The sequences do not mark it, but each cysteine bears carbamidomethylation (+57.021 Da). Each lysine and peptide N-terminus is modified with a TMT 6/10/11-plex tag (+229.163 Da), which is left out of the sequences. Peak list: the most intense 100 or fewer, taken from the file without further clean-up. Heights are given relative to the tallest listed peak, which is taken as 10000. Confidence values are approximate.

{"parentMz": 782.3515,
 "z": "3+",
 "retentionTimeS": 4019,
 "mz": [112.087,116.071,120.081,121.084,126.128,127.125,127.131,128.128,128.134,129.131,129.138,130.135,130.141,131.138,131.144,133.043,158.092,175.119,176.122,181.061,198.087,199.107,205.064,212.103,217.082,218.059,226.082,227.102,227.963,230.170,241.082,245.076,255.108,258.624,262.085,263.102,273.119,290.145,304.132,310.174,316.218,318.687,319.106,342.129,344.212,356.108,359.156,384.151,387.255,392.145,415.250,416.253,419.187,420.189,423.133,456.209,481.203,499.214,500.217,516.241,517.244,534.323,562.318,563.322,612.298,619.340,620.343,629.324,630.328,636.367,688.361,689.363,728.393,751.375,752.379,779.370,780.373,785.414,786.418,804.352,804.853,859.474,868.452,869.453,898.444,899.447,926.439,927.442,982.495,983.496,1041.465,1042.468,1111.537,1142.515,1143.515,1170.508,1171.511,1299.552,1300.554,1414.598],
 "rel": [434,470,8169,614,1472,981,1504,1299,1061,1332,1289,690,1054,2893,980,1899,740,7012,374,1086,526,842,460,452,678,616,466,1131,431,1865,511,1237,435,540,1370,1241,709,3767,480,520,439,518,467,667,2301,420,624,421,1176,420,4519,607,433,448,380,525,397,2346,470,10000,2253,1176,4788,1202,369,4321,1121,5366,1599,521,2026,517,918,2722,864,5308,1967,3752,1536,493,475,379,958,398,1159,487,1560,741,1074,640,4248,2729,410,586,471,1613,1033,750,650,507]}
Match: NAFGCFDEENM[Oxidation]GVLPEDR
Confidence: 0.99
Competing matches: none
PTMs: oxidation on M11
Monoisotopic mass: 2344.0303 Da
Mass error: +1.0 ppm
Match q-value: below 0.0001
Organism: Drosophila melanogaster
Fragment matches: 112.087 [imm R-NH3], 120.081 [imm F], 121.084 [imm F isotope], 126.128 [reporter], 127.125 [reporter], 127.131 [reporter], 128.128 [reporter], 128.134 [reporter], 129.131 [reporter], 129.138 [reporter], 130.135 [reporter], 130.141 [reporter], 131.138 [reporter], 131.144 [reporter], 133.043 [imm C(cam)], 158.092 [y1-NH3], 175.119 [y1], 176.122 [y1 isotope], 199.107 [internal PE-CO], 205.064 [internal M[Oxidation]G], 217.082 [internal DE-CO], 218.059 [internal GC], 227.102 [internal PE], 230.170 [cleaved tag], 245.076 [internal DE], 258.624 [y4++], 262.085 [internal NM[Oxidation]], 263.102 [internal FD], 273.119 [y2-NH3], 290.145 [y2], 304.132 [internal M[Oxidation]GV], 316.218 [a1], 319.106 [internal NM[Oxidation]G], 342.129 [internal PED], 344.212 [b1], 387.255 [a2], 392.145 [internal FDE], 415.250 [b2], 416.253 [b2 isotope], 419.187 [y3], 423.133 [internal CFD], 499.214 [y4-NH3], 500.217 [y4-NH3 isotope], 516.241 [y4], 517.244 [y4 isotope], 534.323 [a3], 562.318 [b3], 563.322 [b3 isotope], 612.298 [y5-NH3], 619.340 [b4], 620.343 [b4 isotope], 629.324 [y5], 630.328 [y5 isotope], 728.393 [y6], 751.375 [a5], 752.379 [a5 isotope], 779.370 [b5], 780.373 [b5 isotope], 785.414 [y7], 786.418 [y7 isotope], 868.452 [y8-CH4SO], 869.453 [y8-CH4SO isotope], 898.444 [a6], 899.447 [a6 isotope], 926.439 [b6], 927.442 [b6 isotope], 982.495 [y9-CH4SO], 983.496 [y9-CH4SO isotope], 1041.465 [b7], 1042.468 [b7 isotope], 1111.537 [y10-CH4SO], 1142.515 [a8], 1143.515 [a8 isotope], 1170.508 [b8], 1171.511 [b8 isotope], 1299.552 [b9], 1300.554 [b9 isotope]

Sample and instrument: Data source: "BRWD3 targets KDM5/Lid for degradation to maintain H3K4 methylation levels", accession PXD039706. Derived from Drosophila melanogaster. Digestion was done with trypsin. Mass spectrometer: Orbitrap Fusion. Fragmentation method: HCD.